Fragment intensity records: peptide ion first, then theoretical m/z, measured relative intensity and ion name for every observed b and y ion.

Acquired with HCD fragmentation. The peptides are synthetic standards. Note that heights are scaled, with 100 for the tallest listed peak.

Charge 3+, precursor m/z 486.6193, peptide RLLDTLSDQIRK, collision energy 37
147.113 = 3 y1+, 270.192 = 8 b2+, 272.682 = 2 y4++, 303.214 = 6 y2+
330.195 = 3 y5++, 373.711 = 5 y6++, 383.277 = 13 b3+, 400.237 = 1 b7++
416.298 = 6 y3+, 498.303 = 100 b4+, 544.357 = 29 y4+, 599.351 = 68 b5+
659.383 = 20 y5+, 712.435 = 8 b6+, 746.416 = 58 y6+, 799.467 = 1 b7+
859.500 = 4 y7+, 914.494 = 4 b8+

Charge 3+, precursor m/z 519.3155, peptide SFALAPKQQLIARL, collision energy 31
132.102 = 10 y1+, 235.108 = 46 b2+, 288.203 = 2 y2+, 306.145 = 31 b3+
359.240 = 9 y3+, 419.229 = 4 b4+, 472.324 = 14 y4+, 485.314 = 14 y8++
533.840 = 100 y9++, 569.359 = 55 y10++, 585.408 = 9 y5+, 625.901 = 21 y11++
661.419 = 71 y12++, 713.467 = 10 y6+, 841.525 = 20 y7+, 969.620 = 4 y8+
1066.673 = 11 y9+

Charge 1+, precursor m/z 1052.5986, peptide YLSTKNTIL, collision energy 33
245.186 = 4 y2+, 277.155 = 85 b2+, 364.187 = 29 b3+, 465.234 = 17 b4+
588.372 = 47 y5+, 593.329 = 46 b5+, 707.372 = 100 b6+, 776.451 = 27 y7+
808.420 = 98 b7+, 889.535 = 4 y8+, 921.504 = 69 b8+

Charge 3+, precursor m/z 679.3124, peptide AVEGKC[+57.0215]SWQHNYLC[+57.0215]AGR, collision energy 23
171.113 = 40 b2+, 175.119 = 2 y1+, 300.155 = 10 b3+, 463.208 = 14 y4+
485.272 = 4 b5+, 495.732 = 38 y8++, 559.762 = 9 y9++, 576.292 = 23 y5+
592.269 = 31 b10++, 649.291 = 48 b11++, 696.317 = 10 y11++, 730.822 = 19 b12++
739.356 = 31 y6+, 776.333 = 51 y12++, 787.364 = 11 b13++, 840.380 = 15 y13++
853.398 = 35 y7+, 868.891 = 54 y14++, 918.414 = 8 b8+, 933.412 = 100 y15++
990.457 = 16 y8+, 1046.472 = 12 b9+

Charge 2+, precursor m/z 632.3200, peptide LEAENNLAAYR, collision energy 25
175.119 = 12 y1+, 243.134 = 89 b2+, 314.171 = 24 b3+, 338.182 = 18 y2+
409.219 = 31 y3+, 411.217 = 3 y7++, 443.214 = 10 b4+, 475.738 = 2 y8++
480.257 = 52 y4+, 511.257 = 20 y9++, 557.257 = 3 b5+, 575.778 = 7 y10++
593.341 = 21 y5+, 671.299 = 4 b6+, 707.383 = 19 y6+, 784.384 = 5 b7+
821.426 = 43 y7+, 855.421 = 2 b8+, 926.458 = 2 b9+, 950.469 = 29 y8+
1021.506 = 100 y9+, 1150.549 = 9 y10+

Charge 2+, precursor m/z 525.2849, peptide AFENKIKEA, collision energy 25
219.113 = 45 b2+, 347.193 = 25 y3+, 348.155 = 10 b3+, 351.711 = 4 y6++
416.240 = 32 b7++, 460.277 = 12 y4+, 462.198 = 5 b4+, 480.761 = 94 b8++
489.766 = 67 y8++, 588.372 = 8 y5+, 590.293 = 14 b5+, 702.414 = 35 y6+
703.377 = 45 b6+, 831.472 = 100 b7+, 960.515 = 3 b8+, 978.525 = 4 y8+

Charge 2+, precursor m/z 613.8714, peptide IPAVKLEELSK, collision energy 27
147.113 = 3 y1+, 211.144 = 5 b2+, 234.145 = 6 y2+, 282.181 = 4 b3+
347.229 = 3 y3+, 381.250 = 4 b4+, 423.750 = 1 y7++, 473.284 = 2 y8++
476.271 = 2 y4+, 508.803 = 7 y9++, 509.345 = 1 b5+, 557.329 = 100 y10++
718.398 = 7 y6+, 751.471 = 1 b7+, 846.493 = 11 y7+, 880.514 = 4 b8+
945.562 = 7 y8+, 993.598 = 3 b9+, 1016.599 = 12 y9+, 1080.630 = 2 b10+
1113.651 = 7 y10+

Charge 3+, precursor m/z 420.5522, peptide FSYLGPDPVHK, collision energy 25
147.113 = 12 y1+, 235.108 = 27 b2+, 240.650 = 28 y4++, 284.172 = 28 y2+
346.690 = 41 y6++, 375.201 = 52 y7++, 383.240 = 7 y3+, 398.171 = 15 b3+
431.743 = 39 y8++, 480.293 = 90 y4+, 511.255 = 5 b4+, 513.274 = 19 y9++
556.790 = 23 y10++, 568.277 = 11 b5+, 595.320 = 18 y5+, 692.373 = 31 y6+
749.394 = 100 y7+, 862.478 = 23 y8+

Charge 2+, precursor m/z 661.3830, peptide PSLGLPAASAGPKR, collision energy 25
175.119 = 5 y1+, 185.092 = 4 b2+, 298.176 = 5 b3+, 355.198 = 12 b4+
427.746 = 5 y9++, 457.288 = 1 y4+, 468.282 = 34 b5+, 484.288 = 1 y10++
512.799 = 2 y11++, 565.334 = 1 b6+, 569.341 = 7 y12++, 612.857 = 6 y13++
615.357 = 3 y6+, 686.394 = 2 y7+, 707.409 = 2 b8+, 757.432 = 2 y8+
854.484 = 100 y9+, 922.499 = 1 b11+, 967.568 = 4 y10+, 1024.590 = 10 y11+
1137.674 = 2 y12+, 1147.647 = 2 b13+, 1224.706 = 2 y13+

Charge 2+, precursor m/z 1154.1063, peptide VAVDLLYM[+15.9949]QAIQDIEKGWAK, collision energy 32
147.113 = 20 y1+, 171.113 = 48 b2+, 218.150 = 41 y2+, 270.181 = 11 b3+
385.208 = 84 b4+, 404.229 = 24 y3+, 461.251 = 100 y4+, 498.292 = 98 b5+
589.346 = 75 y5+, 611.376 = 66 b6+, 693.872 = 4 y12++, 718.388 = 61 y6+
767.390 = 10 y13++, 774.440 = 27 b7+, 831.472 = 51 y7+, 848.922 = 34 y14++
905.464 = 16 y15++, 921.475 = 15 b8+, 946.499 = 56 y8+, 962.006 = 22 y16++
1019.519 = 21 y17++, 1049.534 = 15 b9+, 1069.054 = 10 y18++, 1074.558 = 76 y9+
1104.572 = 6 y19++, 1120.571 = 27 b10+, 1187.642 = 84 y10+, 1233.655 = 9 b11+
1258.679 = 71 y11+, 1386.738 = 50 y12+, 1533.773 = 50 y13+, 1696.836 = 55 y14+
1809.920 = 16 y15+, 1923.004 = 5 y16+